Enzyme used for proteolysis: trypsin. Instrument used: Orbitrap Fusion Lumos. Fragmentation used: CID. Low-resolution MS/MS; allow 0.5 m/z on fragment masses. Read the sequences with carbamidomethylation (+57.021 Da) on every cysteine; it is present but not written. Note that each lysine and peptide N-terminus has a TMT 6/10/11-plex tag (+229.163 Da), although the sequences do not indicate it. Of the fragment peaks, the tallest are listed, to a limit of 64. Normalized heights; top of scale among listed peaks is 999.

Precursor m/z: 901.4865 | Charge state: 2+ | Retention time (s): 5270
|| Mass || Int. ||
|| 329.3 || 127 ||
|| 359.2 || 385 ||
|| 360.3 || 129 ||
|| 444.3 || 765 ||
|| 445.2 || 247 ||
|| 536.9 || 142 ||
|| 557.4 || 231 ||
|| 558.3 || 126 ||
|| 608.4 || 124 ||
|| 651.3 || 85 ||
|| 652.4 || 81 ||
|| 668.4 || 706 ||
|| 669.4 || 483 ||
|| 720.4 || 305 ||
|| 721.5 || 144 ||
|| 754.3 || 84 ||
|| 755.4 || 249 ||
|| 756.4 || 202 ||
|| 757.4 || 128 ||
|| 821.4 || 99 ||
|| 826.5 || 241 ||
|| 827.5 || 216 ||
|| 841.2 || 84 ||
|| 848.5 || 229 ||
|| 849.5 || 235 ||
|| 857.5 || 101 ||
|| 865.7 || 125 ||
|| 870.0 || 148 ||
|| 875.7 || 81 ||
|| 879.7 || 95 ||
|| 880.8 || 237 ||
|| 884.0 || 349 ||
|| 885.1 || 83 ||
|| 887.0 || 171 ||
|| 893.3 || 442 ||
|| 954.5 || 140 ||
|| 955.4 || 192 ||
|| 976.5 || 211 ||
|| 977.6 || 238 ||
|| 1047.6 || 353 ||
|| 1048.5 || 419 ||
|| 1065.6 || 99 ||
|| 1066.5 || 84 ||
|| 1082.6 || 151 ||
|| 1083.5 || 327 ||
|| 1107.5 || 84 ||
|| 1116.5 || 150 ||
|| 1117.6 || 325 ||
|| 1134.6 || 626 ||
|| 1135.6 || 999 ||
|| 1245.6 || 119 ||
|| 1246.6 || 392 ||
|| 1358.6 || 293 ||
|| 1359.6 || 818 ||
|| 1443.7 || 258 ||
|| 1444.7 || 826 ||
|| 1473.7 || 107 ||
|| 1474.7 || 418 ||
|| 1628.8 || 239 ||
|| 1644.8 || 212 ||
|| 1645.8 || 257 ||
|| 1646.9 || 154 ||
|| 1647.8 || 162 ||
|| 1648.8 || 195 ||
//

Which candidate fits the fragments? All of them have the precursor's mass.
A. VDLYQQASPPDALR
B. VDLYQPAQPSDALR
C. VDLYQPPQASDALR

Candidate A. The number of matched b and y ions is 18 for A, 13 for B and 13 for C.

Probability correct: 99%
Peak annotations: 329.3 [b1], 359.2 [y3], 360.3 [y3 M+1], 444.3 [b2], 445.2 [b2 M+1], 557.4 [b3], 651.3 [y6-NH3], 668.4 [y6], 720.4 [b4], 721.5 [b4 M+1], 755.4 [y7], 826.5 [y8], 848.5 [b5], 893.3 [precursor-NH3^2], 954.5 [y9], 976.5 [b6], 1047.6 [b7], 1065.6 [y10-NH3], 1066.5 [y10-NH3 M+1], 1082.6 [y10], 1116.5 [b8-H2O], 1134.6 [b8], 1245.6 [y11], 1358.6 [y12], 1443.7 [b11], 1473.7 [y13]